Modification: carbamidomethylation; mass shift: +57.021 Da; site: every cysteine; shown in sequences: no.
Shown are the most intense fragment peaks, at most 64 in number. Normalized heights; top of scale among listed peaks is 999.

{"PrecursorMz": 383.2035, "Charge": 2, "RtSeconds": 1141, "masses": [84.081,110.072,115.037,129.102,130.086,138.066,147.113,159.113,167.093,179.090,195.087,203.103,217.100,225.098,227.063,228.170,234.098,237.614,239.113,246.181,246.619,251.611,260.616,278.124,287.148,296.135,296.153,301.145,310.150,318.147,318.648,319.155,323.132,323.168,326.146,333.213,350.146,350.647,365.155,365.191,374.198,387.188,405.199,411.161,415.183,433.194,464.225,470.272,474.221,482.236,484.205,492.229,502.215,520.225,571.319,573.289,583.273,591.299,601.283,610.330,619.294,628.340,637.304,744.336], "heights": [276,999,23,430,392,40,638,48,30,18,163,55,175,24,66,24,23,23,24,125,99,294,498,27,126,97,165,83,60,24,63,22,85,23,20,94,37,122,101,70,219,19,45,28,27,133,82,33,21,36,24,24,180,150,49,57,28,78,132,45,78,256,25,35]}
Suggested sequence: HGTHSVK
ID confidence: almost certain, 99%
Could also be: none close
Mods: none; Formula: C32H52N12O10; Calculated monoisotopic mass: 764.3929 Da; Precursor error: -0.6 ppm; Organism: Homo sapiens; Precursor neutral mass: 764.392 Da
Marked peaks:
- immonium H, 110.072
- y1, 147.113
- b5^2+, 260.616
- y1-H2O, 129.102
- y1-NH3, 130.086
- b5-H2O^2+, 251.611
- immonium K-NH3, 84.081
- y6, 628.340
- precursor-H2O^2+, 374.198
- b5-H2O, 502.215
- b4^2+, 217.100
- b2, 195.087
- b5, 520.225
- b4, 433.194
- b6-H2O, 601.283
- y2, 246.181
- b3, 296.135
- y3, 333.213
- b6-H2O^2+, 301.145
- b6, 619.294
- a6, 591.299
- b6^2+, 310.150
- y5, 571.319
- y6-H2O, 610.330
- a4, 405.199
- y4, 470.272
- a2, 167.093
- b4-H2O, 415.183
- b3-H2O, 278.124
- internal HS, 225.098
- a5, 492.229
- y2-H2O, 228.170
- internal TH, 239.113
- internal THS, 326.146

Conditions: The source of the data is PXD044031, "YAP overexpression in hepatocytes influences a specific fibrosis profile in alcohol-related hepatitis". This sample is of Homo sapiens origin. The sample: material: liver tissue; extract: insoluble fraction (RIPA pellet re-extraction). The protein sample was treated with trypsin for digestion. Precursors were fragmented using HCD; instrument: Q Exactive Plus.